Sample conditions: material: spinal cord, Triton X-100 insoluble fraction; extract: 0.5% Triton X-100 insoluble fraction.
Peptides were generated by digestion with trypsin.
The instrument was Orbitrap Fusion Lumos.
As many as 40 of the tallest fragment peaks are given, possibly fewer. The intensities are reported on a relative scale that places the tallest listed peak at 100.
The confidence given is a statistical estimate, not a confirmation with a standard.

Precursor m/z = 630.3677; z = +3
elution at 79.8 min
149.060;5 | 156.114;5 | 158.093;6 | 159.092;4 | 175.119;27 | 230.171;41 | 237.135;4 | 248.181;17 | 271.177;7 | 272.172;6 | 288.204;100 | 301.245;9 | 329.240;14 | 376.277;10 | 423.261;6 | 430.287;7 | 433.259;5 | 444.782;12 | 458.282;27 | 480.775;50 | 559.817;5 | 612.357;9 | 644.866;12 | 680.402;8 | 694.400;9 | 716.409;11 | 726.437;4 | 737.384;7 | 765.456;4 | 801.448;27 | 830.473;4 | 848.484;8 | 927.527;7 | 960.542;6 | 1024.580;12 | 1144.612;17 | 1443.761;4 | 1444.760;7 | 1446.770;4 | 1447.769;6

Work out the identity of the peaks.
| m/z | ion |
|---|---|
| 288.204 | y2 |
| 230.171 | intact tag |
| 175.119 | y1 |
| 458.282 | b2 |
| 801.448 | b14^2+ |
| 329.240 | b1 |
| 1024.580 | y10 |
| 644.866 | b11^2+ |
| 716.409 | y14^2+ |
| 301.245 | a1 |
| 612.357 | b4 |
| 694.400 | b12^2+ |
| 848.484 | b6-NH3 |
| 271.177 | y2-NH3 |
| 430.287 | a2 |
| 927.527 | y9 |
| 158.093 | y1-NH3 |
| 433.259 | b6^2+ |
| 830.473 | y8 |

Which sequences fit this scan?
[TMT6plex]-VEPGPRPPGTAVVDLR
Assignment confidence: 99%

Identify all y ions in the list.
y1, y2, y8, y9, y10 and y14.

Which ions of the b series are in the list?
b1, b2, b4, b6, b11, b12 and b14.